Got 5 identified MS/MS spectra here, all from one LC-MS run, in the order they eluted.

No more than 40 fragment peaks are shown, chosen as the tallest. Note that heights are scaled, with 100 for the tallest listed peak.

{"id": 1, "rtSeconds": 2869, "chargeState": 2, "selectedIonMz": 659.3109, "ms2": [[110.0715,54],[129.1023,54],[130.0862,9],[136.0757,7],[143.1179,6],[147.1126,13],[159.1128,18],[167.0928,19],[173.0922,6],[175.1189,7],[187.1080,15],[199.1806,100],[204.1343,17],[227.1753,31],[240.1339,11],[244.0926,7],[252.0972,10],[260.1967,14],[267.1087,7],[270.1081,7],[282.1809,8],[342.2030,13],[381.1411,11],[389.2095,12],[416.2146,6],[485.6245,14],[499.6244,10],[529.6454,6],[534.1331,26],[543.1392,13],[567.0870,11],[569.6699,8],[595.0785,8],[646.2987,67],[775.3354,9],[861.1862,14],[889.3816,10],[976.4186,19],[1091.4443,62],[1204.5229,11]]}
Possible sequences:
1) ILDSNEPC[Carbamidomethyl]GGQK, probability 0.99
Fragment assignments: a2 199.1806, y6 646.2987, y10 1091.4443, y1-H2O 129.1023, b2 227.1753, y9 976.4186, y1 147.1126, b3 342.2030, y4 389.2095, y11 1204.5229, y8 889.3816, y1-NH3 130.0862, y7 775.3354, int. NE 244.0926

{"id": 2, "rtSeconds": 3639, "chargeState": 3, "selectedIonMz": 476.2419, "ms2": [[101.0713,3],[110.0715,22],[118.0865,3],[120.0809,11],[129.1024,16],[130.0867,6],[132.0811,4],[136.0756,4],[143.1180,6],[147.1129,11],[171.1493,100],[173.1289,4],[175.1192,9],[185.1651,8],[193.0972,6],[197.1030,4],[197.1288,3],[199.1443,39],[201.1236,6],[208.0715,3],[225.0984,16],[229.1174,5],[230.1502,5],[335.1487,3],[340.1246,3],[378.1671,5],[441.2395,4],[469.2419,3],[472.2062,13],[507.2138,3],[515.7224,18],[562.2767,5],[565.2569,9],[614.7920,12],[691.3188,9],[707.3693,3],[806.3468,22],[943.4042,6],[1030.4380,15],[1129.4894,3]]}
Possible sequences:
1) VVVVSHDENLC[Carbamidomethyl]R, probability 0.99
Fragment assignments: a2 171.1493, b2 199.1443, y6 806.3468, imm H 110.0715, y8^2 515.7224, int. SH 225.0984, y8 1030.4380, y7^2 472.2062, y10^2 614.7920, y1 175.1192, y5 691.3188, y9^2 565.2569, y7 943.4042, y4 562.2767, int. SH-CO 197.1030, y2 335.1487, int. SHD 340.1246, y8-NH3^2 507.2138

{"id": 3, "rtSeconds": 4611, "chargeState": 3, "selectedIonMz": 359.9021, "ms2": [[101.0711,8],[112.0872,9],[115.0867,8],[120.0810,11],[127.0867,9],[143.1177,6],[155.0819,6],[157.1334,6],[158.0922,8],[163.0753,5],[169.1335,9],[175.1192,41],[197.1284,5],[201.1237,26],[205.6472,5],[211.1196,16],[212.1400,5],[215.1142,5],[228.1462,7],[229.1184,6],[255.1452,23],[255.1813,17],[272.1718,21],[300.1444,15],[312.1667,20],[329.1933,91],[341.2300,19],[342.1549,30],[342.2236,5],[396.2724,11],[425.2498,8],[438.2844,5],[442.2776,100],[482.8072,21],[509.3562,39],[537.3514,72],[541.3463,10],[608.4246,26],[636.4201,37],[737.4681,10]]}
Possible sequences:
1) LARPVVLGPR, probability 0.99
Fragment assignments: y4 442.2776, y3 329.1933, b5 537.3514, y1 175.1192, a5 509.3562, b6 636.4201, a6 608.4246, y2-NH3 255.1452, y9^2 482.8072, y2 272.1718, y3-NH3 312.1667, b3 341.2300, y5 541.3463, y7 737.4681, int. GP-CO 127.0867, int. PV-CO 169.1335, imm R-NH3 112.0872, y4-NH3 425.2498, y1-NH3 158.0922, int. AR 228.1462, int. GP 155.0819, a2 157.1334, b4 438.2844, int. PV 197.1284

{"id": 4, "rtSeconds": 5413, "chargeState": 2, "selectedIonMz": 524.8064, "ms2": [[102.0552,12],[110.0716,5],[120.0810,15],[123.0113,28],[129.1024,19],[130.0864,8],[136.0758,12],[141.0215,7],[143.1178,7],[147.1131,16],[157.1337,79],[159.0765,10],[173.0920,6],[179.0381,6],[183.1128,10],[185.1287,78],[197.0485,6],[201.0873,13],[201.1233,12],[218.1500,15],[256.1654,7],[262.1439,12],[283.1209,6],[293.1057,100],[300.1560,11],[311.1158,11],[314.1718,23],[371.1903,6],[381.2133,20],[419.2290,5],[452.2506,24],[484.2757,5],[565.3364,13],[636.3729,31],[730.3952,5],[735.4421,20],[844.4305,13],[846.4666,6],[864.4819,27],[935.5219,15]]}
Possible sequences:
1) LAEVALAYAK, probability 0.99
Fragment assignments: a2 157.1337, b2 185.1287, y6 636.3729, y8 864.4819, y4 452.2506, b3 314.1718, y7 735.4421, y3 381.2133, y1-H2O 129.1024, y1 147.1131, y2 218.1500, y9 935.5219, y5 565.3364, int. AE 201.0873, y2-NH3 201.1233, imm E 102.0552, imm Y 136.0758, int. AEV 300.1560, y1-NH3 130.0864, int. ALA 256.1654, int. AE-CO 173.0920, y8-H2O 846.4666, int. AEVA 371.1903, b5 484.2757, int. ALAY 419.2290

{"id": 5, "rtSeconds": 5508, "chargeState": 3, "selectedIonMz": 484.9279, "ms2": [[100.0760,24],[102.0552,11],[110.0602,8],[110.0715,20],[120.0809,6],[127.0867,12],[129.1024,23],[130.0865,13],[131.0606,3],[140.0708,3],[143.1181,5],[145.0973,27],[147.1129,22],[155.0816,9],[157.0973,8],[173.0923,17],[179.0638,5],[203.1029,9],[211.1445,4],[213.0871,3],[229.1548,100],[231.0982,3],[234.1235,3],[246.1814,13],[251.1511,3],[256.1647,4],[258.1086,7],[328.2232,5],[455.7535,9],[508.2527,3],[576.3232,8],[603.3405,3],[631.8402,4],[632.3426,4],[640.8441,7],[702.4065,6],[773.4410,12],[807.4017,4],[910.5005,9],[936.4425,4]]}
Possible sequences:
1) ATEGAIHAVEEVVK, probability 0.99
Fragment assignments: y2-NH3 229.1548, a2 145.0973, y1-H2O 129.1024, y1 147.1129, imm H 110.0715, b2 173.0923, y1-NH3 130.0865, y2 246.1814, y7 773.4410, imm E 102.0552, y8 910.5005, b2-H2O 155.0816, y8^2 455.7535, int. TE-CO 203.1029, y11^2 576.3232, int. EGA 258.1086, y12^2 640.8441, y6 702.4065, y3-NH3 328.2232, y12-H2O^2 isotope 632.3426, y12-H2O^2 631.8402, int. TE 231.0982, y5 603.3405, int. TE-H2O 213.0871, int. IH 251.1511

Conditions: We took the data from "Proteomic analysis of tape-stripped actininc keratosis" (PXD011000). Species of origin: Homo sapiens. Sample conditions: material: skin stratum corneum (tape strip); clinical group: normal skin. Proteolytic enzyme: trypsin. The instrument was Q Exactive, and the fragmentation method was HCD.